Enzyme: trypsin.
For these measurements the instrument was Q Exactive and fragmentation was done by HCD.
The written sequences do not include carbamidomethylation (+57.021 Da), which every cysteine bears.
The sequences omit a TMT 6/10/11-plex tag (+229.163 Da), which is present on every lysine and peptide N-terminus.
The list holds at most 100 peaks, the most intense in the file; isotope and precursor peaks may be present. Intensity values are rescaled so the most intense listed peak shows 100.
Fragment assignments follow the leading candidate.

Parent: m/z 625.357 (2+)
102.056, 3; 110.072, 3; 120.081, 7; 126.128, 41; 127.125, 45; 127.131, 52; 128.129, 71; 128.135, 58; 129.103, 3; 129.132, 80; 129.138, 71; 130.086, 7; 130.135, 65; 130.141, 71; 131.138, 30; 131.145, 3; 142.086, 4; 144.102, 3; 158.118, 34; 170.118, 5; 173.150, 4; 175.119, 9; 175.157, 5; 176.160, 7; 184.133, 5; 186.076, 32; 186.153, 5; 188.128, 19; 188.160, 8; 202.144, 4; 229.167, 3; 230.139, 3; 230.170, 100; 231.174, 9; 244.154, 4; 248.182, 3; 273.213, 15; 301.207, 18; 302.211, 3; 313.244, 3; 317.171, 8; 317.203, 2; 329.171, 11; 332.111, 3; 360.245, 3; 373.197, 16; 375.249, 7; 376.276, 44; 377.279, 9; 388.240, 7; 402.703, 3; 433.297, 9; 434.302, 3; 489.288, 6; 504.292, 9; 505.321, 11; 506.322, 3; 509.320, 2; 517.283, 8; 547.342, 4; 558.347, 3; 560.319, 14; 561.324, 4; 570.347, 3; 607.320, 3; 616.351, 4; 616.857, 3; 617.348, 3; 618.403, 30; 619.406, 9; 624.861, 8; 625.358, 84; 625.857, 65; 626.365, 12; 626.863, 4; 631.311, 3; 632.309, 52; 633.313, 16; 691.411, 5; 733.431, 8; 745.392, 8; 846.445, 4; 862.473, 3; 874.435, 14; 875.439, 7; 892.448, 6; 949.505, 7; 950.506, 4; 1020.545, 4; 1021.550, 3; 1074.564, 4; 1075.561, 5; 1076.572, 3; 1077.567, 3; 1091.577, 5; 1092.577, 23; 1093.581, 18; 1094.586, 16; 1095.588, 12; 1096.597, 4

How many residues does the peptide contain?
Residues: 7.

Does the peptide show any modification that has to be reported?
No modification to report.

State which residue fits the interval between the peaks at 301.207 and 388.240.
A gap of 87.033 fits serine (S), residue mass 87.032.

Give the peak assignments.
230.170 cleaved tag; 625.358 precursor++; 129.132 reporter; 128.129 reporter; 130.141 reporter; 129.138 reporter; 625.857 precursor++ isotope; 130.135 reporter; 128.135 reporter; 632.309 b4; 127.131 reporter; 127.125 reporter; 376.276 y1; 126.128 reporter; 131.138 reporter; 618.403 y3; 301.207 b1; 633.313 b4 isotope; 273.213 a1; 874.435 b6; 626.365 precursor++ 2nd isotope; 505.321 y2; 231.174 cleaved tag isotope; 619.406 y3 isotope; 377.279 y1 isotope; 517.283 b3; 745.392 b5; 733.431 y4; 388.240 b2; 949.505 y6; 875.439 b6 isotope; 489.288 a3; 950.506 y6 isotope; 616.351 precursor-H2O++; 846.445 a6; 626.863 precursor++ 3rd isotope; 862.473 y5; 360.245 a2; 131.145 reporter; 302.211 b1 isotope; 102.056 imm(E); 616.857 precursor-H2O++ isotope; 506.322 y2 isotope; 332.111 SED internal

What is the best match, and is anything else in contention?
ASEDIEK
Reliability: high, 98%

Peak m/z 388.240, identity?
The signal at m/z 388.240 is annotated b2: the first 2 residues (AS), charge 1+.

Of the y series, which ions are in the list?
y1, y2, y3, y4, y5 and y6.

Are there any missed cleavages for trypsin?
No missed sites.